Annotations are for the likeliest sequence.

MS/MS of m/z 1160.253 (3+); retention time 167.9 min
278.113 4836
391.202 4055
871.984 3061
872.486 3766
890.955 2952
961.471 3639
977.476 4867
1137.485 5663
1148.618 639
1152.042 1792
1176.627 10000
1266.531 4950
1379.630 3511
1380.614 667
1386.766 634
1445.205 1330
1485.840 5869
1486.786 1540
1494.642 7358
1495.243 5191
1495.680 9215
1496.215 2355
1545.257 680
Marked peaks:
977.476	y9
1137.485	y10
1266.531	y11
1379.630	y12
1494.642	y13
1152.042	y21²⁺
1495.243	y27²⁺
278.113	b2
391.202	b3
1176.627	b10
1386.766	b12
1485.840	b13
Peptide call: YNLVTSQTRIPLVQNGTVDLEC(+57.02)GSTTNNVER (confidence 0.90)
Elemental formula: C145H240N44O53S
Calculated monoisotopic mass: 3477.7158 Da
Share of listed intensity explained: 66%
Bonds covered: 11 of 30
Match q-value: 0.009
Species: Pseudomonas putida
Precursor neutral mass: 3477.737 Da
Order taken from the database: Y1-N2, T5-I10, P11-L12, Q14-V18, G23-R31

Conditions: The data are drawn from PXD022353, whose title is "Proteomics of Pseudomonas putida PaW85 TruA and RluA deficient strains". Sampled organism(s): Pseudomonas putida KT2440. The sample: strain: PaW85 (KT2440 isogenic); material: whole cells; genotype: rluA deletion; medium: M9 glucose + casamino acids; time: mid-log phase. Proteolysis: trypsin. Instrument = LTQ Orbitrap XL.